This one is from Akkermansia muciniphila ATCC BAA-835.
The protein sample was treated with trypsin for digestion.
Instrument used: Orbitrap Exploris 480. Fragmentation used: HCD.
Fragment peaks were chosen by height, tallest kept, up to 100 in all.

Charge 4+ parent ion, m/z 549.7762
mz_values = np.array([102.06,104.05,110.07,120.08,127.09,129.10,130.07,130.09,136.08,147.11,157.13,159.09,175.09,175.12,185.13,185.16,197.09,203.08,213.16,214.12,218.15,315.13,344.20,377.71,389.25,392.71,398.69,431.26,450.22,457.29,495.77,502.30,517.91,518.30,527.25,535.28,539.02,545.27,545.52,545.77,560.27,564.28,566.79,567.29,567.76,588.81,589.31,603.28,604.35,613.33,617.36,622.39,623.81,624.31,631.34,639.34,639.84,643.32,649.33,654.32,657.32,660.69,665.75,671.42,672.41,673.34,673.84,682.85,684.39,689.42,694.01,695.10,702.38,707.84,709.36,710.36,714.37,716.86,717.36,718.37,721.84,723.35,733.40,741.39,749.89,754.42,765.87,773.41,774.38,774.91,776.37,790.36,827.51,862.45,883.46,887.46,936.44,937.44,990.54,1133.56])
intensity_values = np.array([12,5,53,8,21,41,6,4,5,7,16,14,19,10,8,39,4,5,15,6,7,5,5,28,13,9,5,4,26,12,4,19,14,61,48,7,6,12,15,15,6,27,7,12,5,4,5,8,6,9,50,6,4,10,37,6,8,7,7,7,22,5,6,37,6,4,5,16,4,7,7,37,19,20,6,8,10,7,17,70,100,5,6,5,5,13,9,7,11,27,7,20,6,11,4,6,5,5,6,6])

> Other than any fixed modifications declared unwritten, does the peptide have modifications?
None.

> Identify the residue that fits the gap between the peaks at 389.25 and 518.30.
Here the gap is 129.05, a match for glutamate (E) with its residue mass of 129.04.

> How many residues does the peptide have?
Peptide length = 18 residues.

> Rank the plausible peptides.
VGRAERDDVEWEHVELTR
Certainty: very strong, 99%

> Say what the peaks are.
102.06 -> immonium E; 110.07 -> immonium H; 129.10 -> a2; 159.09 -> immonium W; 175.12 -> y1; 377.71 -> y6++; 389.25 -> y3; 392.71 -> b7++; 450.22 -> b8++; 518.30 -> y4; 527.25 -> b13+++; 535.28 -> y8++; 545.27 -> p-H2O++++; 545.52 -> p-NH3++++; 545.77 -> p-NH3++++ isotope; 560.27 -> b14+++; 564.28 -> b10++; 603.28 -> b15+++; 617.36 -> y5; 649.33 -> y10++; 657.32 -> b11++; 721.84 -> b12++; 754.42 -> y6; 790.36 -> b13++; 883.46 -> y7
Apparently also in the isolation window: VLASTWKEEFPGRK, 3+, precursor 549.97. Ions: 147.11 -> y1; 213.16 -> b2; 457.29 -> y4; 733.40 -> y6; 862.45 -> y7; 990.54 -> y8